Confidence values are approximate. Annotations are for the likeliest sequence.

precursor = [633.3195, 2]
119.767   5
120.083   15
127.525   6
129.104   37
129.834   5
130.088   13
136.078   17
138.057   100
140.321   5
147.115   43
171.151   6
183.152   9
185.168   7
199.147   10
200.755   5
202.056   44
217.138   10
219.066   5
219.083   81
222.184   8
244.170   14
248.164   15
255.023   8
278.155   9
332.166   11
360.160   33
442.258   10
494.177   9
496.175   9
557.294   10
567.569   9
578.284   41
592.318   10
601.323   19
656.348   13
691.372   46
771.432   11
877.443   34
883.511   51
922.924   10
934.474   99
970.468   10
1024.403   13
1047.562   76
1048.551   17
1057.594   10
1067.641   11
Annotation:
  147.115 y1
  248.164 y2
  578.284 y5
  691.372 y6
  934.474 y8
  1047.562 y9
  219.083 b2
  332.166 b3
  129.104 y1-H2O
  130.088 y1-NH3
  601.323 p-CH4SO(2+)
First choice: AM[Oxidation]IGWLSQDTK (high, 99%)
Molecular formula: C55H88N14O18S
Calculated monoisotopic mass: 1264.6122 Da
Error: +9.7 ppm
Share of listed intensity explained: 46%
Protein's organism: Homo sapiens
Measured neutral mass: 1264.624 Da
Order not shown by the fragments: A1-M2, G4-W5, S7-D9

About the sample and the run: Species sampled: Homo sapiens. The peptide ions were fragmented by HCD.